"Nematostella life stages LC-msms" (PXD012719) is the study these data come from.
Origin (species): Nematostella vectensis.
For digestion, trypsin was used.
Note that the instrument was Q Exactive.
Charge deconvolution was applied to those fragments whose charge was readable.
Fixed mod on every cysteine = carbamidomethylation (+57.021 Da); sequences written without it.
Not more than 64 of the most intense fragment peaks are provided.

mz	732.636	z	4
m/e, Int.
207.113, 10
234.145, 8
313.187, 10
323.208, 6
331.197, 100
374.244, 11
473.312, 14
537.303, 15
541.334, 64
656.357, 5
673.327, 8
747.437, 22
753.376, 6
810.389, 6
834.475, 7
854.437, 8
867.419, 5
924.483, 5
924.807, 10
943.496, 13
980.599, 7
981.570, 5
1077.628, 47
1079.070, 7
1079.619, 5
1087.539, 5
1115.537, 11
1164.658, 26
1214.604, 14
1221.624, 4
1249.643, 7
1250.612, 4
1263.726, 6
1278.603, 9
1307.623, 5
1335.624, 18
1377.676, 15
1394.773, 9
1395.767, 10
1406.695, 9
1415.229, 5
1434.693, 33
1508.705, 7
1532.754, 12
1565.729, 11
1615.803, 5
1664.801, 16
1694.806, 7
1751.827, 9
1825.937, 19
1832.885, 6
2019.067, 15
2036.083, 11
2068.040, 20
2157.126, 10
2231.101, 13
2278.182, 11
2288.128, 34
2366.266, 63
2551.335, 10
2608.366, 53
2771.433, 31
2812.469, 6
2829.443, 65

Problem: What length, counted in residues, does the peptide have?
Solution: It contains 28 residues.

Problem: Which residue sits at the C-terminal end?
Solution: Lysine (K)

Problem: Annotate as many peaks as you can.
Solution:
m/z 234.15: y2
m/z 313.19: y3-18
m/z 323.21: internal PPK
m/z 331.20: y3
m/z 537.30: internal PPKVD
m/z 541.33: y5
m/z 656.36: y6
m/z 924.48: y26^3
m/z 943.50: y27^3
m/z 1077.63: y10
m/z 1164.66: y11
m/z 1263.73: y12
m/z 1394.77: y13
m/z 1395.77: y13 13C
m/z 1406.70: a14
m/z 1434.69: b14
m/z 1664.80: b16
m/z 1832.89: b18-18
m/z 2019.07: y19
m/z 2366.27: y22
m/z 2551.34: y24
m/z 2608.37: y25
m/z 2771.43: y26

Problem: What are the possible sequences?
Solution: VGYGGQPIHGSPFHVMVSPPKVDPIPSK (confidence 0.99)

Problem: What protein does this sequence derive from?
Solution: Calponin-homology (CH) domain-containing protein (NEMVEDRAFT_v1g239614, A7RNL3), residues 884 to 911.

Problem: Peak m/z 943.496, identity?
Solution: The annotation at m/z 943.496 is y27^3, which stands for the last 27 residues (GYGGQPIHGSPFHVMVSPPKVDPIPSK), charge 3+.

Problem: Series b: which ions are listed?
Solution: b14 and b16.